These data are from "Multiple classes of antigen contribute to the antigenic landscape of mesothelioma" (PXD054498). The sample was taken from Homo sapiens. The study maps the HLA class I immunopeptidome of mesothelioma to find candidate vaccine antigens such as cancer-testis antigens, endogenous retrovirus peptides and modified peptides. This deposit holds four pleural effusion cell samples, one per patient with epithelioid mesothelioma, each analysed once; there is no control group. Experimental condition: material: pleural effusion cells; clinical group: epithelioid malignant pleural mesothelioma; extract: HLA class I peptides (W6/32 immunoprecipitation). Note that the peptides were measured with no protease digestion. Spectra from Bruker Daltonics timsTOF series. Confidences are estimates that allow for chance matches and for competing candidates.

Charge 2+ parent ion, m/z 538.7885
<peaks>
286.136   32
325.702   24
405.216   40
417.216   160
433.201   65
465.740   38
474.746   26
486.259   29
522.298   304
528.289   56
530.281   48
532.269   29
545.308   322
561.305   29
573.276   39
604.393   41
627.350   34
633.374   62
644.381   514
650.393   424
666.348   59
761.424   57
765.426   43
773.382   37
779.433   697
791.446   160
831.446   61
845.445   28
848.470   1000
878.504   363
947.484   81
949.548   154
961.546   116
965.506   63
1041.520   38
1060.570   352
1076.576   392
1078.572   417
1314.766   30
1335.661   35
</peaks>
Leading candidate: DIGFVKNAGR (60%) or DLGFVKNAGR (35%)
The I/L forms fit the peaks equally well.
Observed mass: 1075.562 Da
Peak assignments under the best match:
<peaks>
286.136   32 = b3
325.702   24 = unassigned
405.216   40 = unassigned
417.216   160 = y4
433.201   65 = b4
465.740   38 = unassigned
474.746   26 = unassigned
486.259   29 = unassigned
522.298   304 = unassigned
528.289   56 = y5-NH3
530.281   48 = prec-NH3++
532.269   29 = b5
545.308   322 = y5
561.305   29 = unassigned
573.276   39 = unassigned
604.393   41 = unassigned
627.350   34 = y6-NH3
633.374   62 = unassigned
644.381   514 = y6
650.393   424 = unassigned
666.348   59 = unassigned
761.424   57 = unassigned
765.426   43 = unassigned
773.382   37 = unassigned
779.433   697 = unassigned
791.446   160 = y7
831.446   61 = y8-NH3
845.445   28 = b8
848.470   1000 = y8
878.504   363 = unassigned
947.484   81 = unassigned
949.548   154 = unassigned
961.546   116 = y9
965.506   63 = unassigned
1041.520   38 = unassigned
1060.570   352 = unassigned
1076.576   392 = prec
1078.572   417 = unassigned
1314.766   30 = unassigned
1335.661   35 = unassigned
</peaks>